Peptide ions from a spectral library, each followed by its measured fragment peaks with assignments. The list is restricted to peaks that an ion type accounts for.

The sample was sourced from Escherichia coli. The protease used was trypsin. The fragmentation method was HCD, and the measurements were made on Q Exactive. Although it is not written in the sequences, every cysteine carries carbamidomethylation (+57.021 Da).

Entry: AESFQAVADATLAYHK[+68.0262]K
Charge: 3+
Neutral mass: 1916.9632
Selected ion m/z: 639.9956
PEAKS
101.0713(375) immonium Q
102.0553(440) immonium E
110.0717(262) immonium H
120.0810(1000) immonium F
129.1024(323) y1-H2O
130.0865(164) y1-NH3
136.0758(305) immonium Y
143.1180(233) int. AV-CO
147.1131(240) y1
171.1126(214) int. AV
173.0922(898) a2
200.1032(159) int. QA
201.0871(727) b2
207.1129(475) int. SF-CO
235.1075(170) int. SF
270.1069(215) b3-H2O
276.1346(197) int. FQ
288.1182(215) b3
299.1727(154) int. QAV
343.2348(360) y2
363.1671(196) int. SFQ
434.2026(190) int. SFQA
480.2934(313) y3
643.3566(303) y4
678.3661(124) y12²⁺
714.3928(390) y5
733.8898(106) y13-NH3²⁺
827.4810(215) y6
928.5187(175) y7
999.5706(308) y8
1114.5840(214) y9
1185.6293(404) y10
1284.6881(129) y11
1355.7076(112) y12
Chance of being right: 99%

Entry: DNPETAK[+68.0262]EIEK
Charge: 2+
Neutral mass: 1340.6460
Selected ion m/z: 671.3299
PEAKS
129.1024(349) y1-H2O
130.0863(242) y1-NH3
147.1129(387) y1
202.0829(117) a2
212.0673(151) b2-H2O
213.0513(178) b2-NH3
230.0775(408) b2
258.1462(185) y2-H2O
276.1554(195) y2
310.1412(118) int. PET-H2O
328.1487(239) int. PET
389.2422(178) y3
397.2097(148) int. AK[+68.0262]E
498.2579(136) int. ETAK[+68.0262]
518.2858(254) y4
547.7903(443) y9-H2O²⁺
556.7957(834) y9²⁺
714.4052(346) y5
724.3511(117) int. PETAK[+68.0262]E
785.4387(416) y6
886.4882(1000) y7
997.5206(150) y8-H2O
1015.5297(440) y8
1112.5951(390) y9
Chance of being right: 99%

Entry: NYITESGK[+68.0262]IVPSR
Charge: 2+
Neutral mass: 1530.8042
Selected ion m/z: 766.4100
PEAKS
136.0758(324) immonium Y
169.1335(56) int. VP-CO
175.1187(120) y1
197.1289(41) int. VP
215.1386(70) int. IT
250.1187(1000) a2
262.1510(37) y2
278.1138(549) b2
310.2129(35) int. K[+68.0262]I
342.1778(69) y3-NH3
359.2037(898) y3
373.1868(54) b3-H2O
374.1712(51) b3-NH3
391.1973(362) b3
458.2729(268) y4
474.2393(34) b4-H2O
475.2202(34) b4-NH3
492.2454(18) b4
571.3574(134) y5
603.2812(19) b5-H2O
824.4974(189) y7
911.5316(353) y8
1022.5621(19) y9-H2O
1040.5737(231) y9
1124.5941(18) y10-NH3
1141.6207(853) y10
1254.7040(272) y11
Chance of being right: 99%

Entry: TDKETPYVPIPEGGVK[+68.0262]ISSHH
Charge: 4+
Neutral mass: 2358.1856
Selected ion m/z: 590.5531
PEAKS
102.0554(71) immonium E
110.0715(365) immonium H
136.0758(269) immonium Y
156.0769(399) y1
336.6635(62) b6²⁺
360.1919(55) int. PYV
467.1990(209) y4
495.2625(54) y9²⁺
575.2650(95) b5
580.2850(141) y5
599.3033(66) y11-H2O²⁺
608.3102(1000) y11²⁺
636.3334(73) int. PEGGVK[+68.0262]
713.3784(55) y13²⁺
776.4045(126) y6
817.3644(136) b7-H2O
835.3808(285) b7
934.4462(93) b8
989.5178(196) y9
1118.5507(54) y10
1215.6157(186) y11
Chance of being right: 99%